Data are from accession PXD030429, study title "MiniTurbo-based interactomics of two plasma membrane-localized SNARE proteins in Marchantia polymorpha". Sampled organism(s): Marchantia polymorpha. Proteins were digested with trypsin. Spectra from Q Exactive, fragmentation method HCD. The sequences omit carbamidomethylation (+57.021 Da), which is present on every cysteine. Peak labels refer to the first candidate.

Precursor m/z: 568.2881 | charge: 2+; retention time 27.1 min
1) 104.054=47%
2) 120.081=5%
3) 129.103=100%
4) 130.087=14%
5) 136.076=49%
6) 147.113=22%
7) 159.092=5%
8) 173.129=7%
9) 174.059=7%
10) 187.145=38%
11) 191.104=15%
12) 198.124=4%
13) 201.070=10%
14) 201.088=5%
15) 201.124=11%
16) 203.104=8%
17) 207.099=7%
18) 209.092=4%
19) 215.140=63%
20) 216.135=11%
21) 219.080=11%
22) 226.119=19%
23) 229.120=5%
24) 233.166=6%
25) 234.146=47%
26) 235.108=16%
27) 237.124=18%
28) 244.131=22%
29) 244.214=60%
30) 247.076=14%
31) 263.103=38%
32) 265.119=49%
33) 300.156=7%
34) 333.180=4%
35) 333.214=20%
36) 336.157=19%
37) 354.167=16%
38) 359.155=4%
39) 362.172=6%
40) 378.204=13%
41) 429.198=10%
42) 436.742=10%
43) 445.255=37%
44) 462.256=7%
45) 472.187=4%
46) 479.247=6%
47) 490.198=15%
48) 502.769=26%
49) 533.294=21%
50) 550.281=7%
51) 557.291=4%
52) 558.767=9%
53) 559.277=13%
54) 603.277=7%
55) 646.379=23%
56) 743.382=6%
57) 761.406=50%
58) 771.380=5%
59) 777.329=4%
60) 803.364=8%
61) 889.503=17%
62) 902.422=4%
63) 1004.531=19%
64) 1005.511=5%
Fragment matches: 104.054 [imm. M] | 129.103 [y1-H2O] | 130.087 [y1-NH3] | 147.113 [y1] | 216.135 [y2-H2O] | 219.080 [a2] | 234.146 [y2] | 247.076 [b2] | 300.156 [int DLA] | 333.214 [y3] | 359.155 [int DKD] | 429.198 [int DLAE] | 436.742 [y8-NH3^2] | 445.255 [y8^2] | 462.256 [y4] | 472.187 [b4-H2O] | 490.198 [b4] | 502.769 [y9^2] | 533.294 [y5] | 603.277 [b5] | 646.379 [y6] | 761.406 [y7] | 803.364 [b7] | 889.503 [y8] | 1004.531 [y9]
Candidates:
#1 MDKDLAEVSK | 99%
PTMs: none
Chemical formula: C47H82N12O18S
Precursor error: +2.3 ppm
Explained intensity: 48%
Precursor neutral mass: 1134.562 Da
Order not fixed by the main ion series: none